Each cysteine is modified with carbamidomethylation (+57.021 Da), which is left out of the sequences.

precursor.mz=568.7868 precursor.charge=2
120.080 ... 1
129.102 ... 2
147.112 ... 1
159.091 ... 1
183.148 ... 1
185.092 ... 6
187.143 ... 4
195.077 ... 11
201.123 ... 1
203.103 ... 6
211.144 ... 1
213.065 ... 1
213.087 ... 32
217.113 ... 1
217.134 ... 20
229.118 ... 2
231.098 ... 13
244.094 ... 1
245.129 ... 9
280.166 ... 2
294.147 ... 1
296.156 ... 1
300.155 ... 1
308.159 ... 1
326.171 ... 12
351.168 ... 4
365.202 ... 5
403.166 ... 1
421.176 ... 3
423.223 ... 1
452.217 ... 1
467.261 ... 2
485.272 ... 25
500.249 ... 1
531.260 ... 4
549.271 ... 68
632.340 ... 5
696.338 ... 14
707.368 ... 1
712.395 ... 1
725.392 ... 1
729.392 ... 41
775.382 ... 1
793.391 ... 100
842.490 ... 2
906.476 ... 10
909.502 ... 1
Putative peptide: ETLPFPTGM[Oxidation]K (firm, 99%)
Chemical formula: C51H81N11O16S
Mass error: +0.6 ppm
Explained intensity: 88%
Bond coverage: 8 of 9
Source protein: Uncharacterized protein LOC113494674 (LOC113494674, A0A7E5VKN5)
Residues: 246-255
Neutral mass: 1135.559 Da
Peak annotations: {"147.112": "y1", "294.147": "y2", "351.168": "y3", "452.217": "y4", "549.271": "y5", "696.338": "y6", "793.391": "y7", "906.476": "y8", "231.098": "b2", "129.102": "y1-H2O", "485.272": "y5-CH4SO", "531.260": "y5-H2O", "632.340": "y6-CH4SO", "729.392": "y7-CH4SO", "775.382": "y7-H2O", "213.087": "b2-H2O", "326.171": "b3-H2O", "423.223": "b4-H2O", "203.103": "a2", "183.148": "internal LP-CO", "211.144": "internal LP", "217.134": "internal PF-CO", "245.129": "internal PF", "403.166": "internal PTGM[Oxidation]", "500.249": "internal PFPTG", "120.080": "imm F"}

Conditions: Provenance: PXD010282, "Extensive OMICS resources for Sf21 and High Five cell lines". The study covers Spodoptera frugiperda and Trichoplusia ni. Experimental condition: strain: High Five; material: cells; extract: tryptic peptides, high pH reversed-phase prefractionated; method: MaxQuant Andromeda peak list, HCD FTMS. The protein sample was treated with trypsin for digestion. Processing: isotope clusters collapsed and converted to charge 1; other peaks left as measured.